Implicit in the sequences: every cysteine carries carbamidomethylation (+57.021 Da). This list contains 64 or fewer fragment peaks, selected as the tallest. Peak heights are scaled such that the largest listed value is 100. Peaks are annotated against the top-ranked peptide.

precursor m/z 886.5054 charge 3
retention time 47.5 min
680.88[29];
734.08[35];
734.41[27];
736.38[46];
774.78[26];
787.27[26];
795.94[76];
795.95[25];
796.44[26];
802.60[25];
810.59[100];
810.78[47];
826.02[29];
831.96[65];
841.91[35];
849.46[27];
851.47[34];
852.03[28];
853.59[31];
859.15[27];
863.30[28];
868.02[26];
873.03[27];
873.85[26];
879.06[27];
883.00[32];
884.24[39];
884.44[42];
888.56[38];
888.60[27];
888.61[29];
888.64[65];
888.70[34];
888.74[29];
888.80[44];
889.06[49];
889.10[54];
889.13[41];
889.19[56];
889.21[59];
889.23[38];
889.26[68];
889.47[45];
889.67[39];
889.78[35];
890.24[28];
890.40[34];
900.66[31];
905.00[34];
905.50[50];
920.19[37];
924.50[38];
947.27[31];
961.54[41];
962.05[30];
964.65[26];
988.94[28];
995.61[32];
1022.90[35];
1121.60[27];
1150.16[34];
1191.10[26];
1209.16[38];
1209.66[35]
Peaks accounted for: 736.38 -> y8, 849.46 -> y9 +L, 1209.16 -> y23 2+, 680.88 -> b12 2+, 795.94 -> b14 2+ +MV, 905.00 -> b16 2+ +AF, 961.54 -> b17 2+ +L
Match: LKEAEIKHARLAMVAFLGFATAAAK (prob. 90%)
PTMs: none; Molecular formula: C122H201N33O31S; From protein: Chloroplast light-harvesting protein CP29 Lhcb4 (A4QPH7); Stretches of unproven order: L1-K2, E3-A12, M13-V14, A15-F16, G18-K25

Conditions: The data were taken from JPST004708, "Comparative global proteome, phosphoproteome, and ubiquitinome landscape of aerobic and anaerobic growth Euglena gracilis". The sample derives from Euglena gracilis. Experimental condition: strain: NIES-48; material: cells; treatment: aerobic; medium: nitrogen-free modified Cramer-Myers medium pH 3.5; extract: K-epsilon-GG ubiquitin remnant peptide enrichment; method: timsTOF HT, 60 min gradient, DDA. The protease used was trypsin. Fragments were measured at unit resolution, so match them within 0.5 m/z.